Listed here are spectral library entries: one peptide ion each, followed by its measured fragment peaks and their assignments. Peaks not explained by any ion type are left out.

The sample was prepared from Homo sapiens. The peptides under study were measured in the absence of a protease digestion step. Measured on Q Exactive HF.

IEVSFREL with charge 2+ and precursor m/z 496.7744
750.4170(100) [y6]
879.4598(49) [y7]
651.3483(42) [y5]
243.1347(29) [b2]
215.1398(23) [a2]
564.3158(7) [y4]
861.4496(6) [b7]
120.0811(2) [imm. F]
417.2472(2) [y3]
732.4061(1) [b6]
342.2034(1) [b3]
Confidence: 0.98

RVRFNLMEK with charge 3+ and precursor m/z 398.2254
1192.6641(100) [precursor]
1018.5636(99) [a8]
1046.5591(81) [b8]
758.4803(71) [a6]
889.5210(65) [a7]
917.5164(56) [b7]
786.4766(47) [b6]
673.3886(30) [b5]
129.1025(28) [y1-H2O]
130.0865(21) [y1-NH3]
769.4492(20) [b6-NH3]
656.3650(16) [b5-NH3]
147.1131(14) [y1]
258.1454(7) [y2-H2O]
900.4910(7) [b7-NH3]
104.0531(6) [imm. M]
120.0811(5) [b2-NH3++]
395.2525(5) [b3-NH3]
1029.5300(5) [b8-NH3]
102.0552(4) [imm. E]
542.3215(3) [b4-NH3]
645.3958(3) [a5]
412.2784(3) [b3]
276.1563(2) [y2]
407.1970(2) [y3]
520.2812(1) [y4]
261.0910(1) [int(ME)]
Confidence: 0.99